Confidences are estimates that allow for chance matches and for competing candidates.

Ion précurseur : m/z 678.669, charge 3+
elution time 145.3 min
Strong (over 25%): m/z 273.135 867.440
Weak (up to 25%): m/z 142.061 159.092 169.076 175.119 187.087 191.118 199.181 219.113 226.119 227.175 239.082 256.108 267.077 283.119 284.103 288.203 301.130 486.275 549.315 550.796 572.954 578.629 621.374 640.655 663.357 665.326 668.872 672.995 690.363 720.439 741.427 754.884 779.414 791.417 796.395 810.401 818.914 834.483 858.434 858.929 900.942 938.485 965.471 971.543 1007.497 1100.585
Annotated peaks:
y1: 175.119
y4: 549.315
y5: 663.357
y6: 791.417
y7: 938.485
y11++: 690.363
y12++: 754.884
y13++: 818.914
y14++: 867.440
y14+++: 578.629
y15+++: 640.655
b2: 301.130
y13-NH3++: 810.401
y14-H2O++: 858.434
y14-NH3++: 858.929
b2-H2O: 283.119
b2-NH3: 284.103
a2: 273.135
prec-NH3+++: 672.995
int PQ: 226.119
W immonium: 159.092
Best hit: NWPQEGRVEFQNFQVR
Estimated confidence: firm, 99%
Alternatives: none
Modified residues: none; Formula: C91H132N28O26; Backbone bonds with an ion: 10 of 15; Protein's organism: Drosophila melanogaster; Residues whose order the peaks leave open: G6-E9, F13-V15

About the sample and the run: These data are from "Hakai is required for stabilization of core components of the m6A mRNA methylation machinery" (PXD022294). Sample origin: Drosophila melanogaster. Experimental condition: strain: S2R+; material: cells; genotype: control knockdown (lacZ dsRNA). Protease: trypsin. Fragment spectra were generated by HCD and measured on Q Exactive Plus.